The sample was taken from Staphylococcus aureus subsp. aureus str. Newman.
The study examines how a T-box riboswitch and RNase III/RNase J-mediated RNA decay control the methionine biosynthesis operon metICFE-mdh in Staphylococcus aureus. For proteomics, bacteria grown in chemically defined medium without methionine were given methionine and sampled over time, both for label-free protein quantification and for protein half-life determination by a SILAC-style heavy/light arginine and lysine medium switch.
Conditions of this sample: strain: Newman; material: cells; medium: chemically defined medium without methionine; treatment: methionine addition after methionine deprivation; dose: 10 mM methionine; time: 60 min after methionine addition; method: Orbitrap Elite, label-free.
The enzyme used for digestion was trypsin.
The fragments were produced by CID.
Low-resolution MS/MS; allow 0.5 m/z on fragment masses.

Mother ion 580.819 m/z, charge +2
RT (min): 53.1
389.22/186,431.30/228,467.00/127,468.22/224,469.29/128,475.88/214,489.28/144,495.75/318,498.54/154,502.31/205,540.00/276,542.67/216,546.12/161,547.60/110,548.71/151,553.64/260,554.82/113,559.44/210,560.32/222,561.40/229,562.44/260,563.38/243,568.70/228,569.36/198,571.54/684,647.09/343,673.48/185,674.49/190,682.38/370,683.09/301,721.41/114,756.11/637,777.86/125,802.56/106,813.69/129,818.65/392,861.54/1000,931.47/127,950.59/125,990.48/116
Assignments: y3 = 389.22, y7(2+) = 431.30, y8(2+) = 495.75, y4 = 502.31, b5 = 560.32, p-H2O(2+) = 571.54, y7 = 861.54, y8 = 990.48
Best hit: GIEPYVINQK, probability 98%
Modified residues: none; Explained intensity: 30%; Bonds covered: 5 of 9; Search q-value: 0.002; Observed mass: 1159.623 Da; Order not fixed by the main ion series: G1-I2, P4-Y5, N8-K10